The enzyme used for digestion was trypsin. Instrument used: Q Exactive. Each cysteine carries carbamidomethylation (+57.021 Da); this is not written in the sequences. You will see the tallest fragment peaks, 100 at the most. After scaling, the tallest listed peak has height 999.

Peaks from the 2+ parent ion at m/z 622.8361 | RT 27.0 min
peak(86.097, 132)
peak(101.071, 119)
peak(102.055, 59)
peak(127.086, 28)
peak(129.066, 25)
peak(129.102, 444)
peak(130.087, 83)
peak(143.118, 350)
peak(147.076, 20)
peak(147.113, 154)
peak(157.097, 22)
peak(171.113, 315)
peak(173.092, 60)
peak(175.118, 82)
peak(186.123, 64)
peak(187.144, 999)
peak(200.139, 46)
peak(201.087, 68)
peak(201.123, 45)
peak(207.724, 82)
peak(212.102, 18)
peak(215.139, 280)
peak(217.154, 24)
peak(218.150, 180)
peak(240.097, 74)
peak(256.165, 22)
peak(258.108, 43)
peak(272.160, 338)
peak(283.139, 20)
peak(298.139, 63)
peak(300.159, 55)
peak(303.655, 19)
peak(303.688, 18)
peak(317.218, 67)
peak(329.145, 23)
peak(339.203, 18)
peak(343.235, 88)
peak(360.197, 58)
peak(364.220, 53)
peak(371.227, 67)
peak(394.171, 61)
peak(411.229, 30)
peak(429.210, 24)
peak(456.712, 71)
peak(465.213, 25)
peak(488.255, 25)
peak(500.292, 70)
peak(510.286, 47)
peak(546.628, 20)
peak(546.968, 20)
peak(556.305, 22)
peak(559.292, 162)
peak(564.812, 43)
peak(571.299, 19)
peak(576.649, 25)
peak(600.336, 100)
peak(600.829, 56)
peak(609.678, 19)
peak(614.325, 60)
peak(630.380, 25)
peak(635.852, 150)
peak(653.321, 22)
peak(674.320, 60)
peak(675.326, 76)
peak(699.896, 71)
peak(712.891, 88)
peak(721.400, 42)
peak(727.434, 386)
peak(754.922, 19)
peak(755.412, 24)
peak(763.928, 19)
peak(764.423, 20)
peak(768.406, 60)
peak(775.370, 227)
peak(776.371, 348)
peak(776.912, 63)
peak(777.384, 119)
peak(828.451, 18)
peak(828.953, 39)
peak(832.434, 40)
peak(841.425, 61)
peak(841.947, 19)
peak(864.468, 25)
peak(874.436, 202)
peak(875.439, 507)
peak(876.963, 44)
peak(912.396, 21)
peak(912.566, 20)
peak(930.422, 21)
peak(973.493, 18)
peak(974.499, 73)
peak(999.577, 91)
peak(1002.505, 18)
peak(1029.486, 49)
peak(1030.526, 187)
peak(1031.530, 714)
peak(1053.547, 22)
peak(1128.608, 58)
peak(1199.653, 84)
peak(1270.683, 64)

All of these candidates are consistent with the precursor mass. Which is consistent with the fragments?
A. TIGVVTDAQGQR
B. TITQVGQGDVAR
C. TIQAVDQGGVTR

TIGVVTDAQGQR, candidate A. Ion types: b and y; matched: 12 for A, 4 for B and 3 for C.

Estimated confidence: 0.99
Explained peaks: y1 (175.118); y3 (360.197); y4 (488.255); y5 (559.292); y6 (674.320); y7 (775.370); y8 (874.436); y9 (973.493); y10 (1030.526); b2 (215.139); b3 (272.160); b4 (371.227); y8-NH3^2 (429.210); a2 (187.144); a4 (343.235); p-NH3^2 (614.325); int. GVV (256.165); imm(L/I) (86.097); imm(Q) (101.071)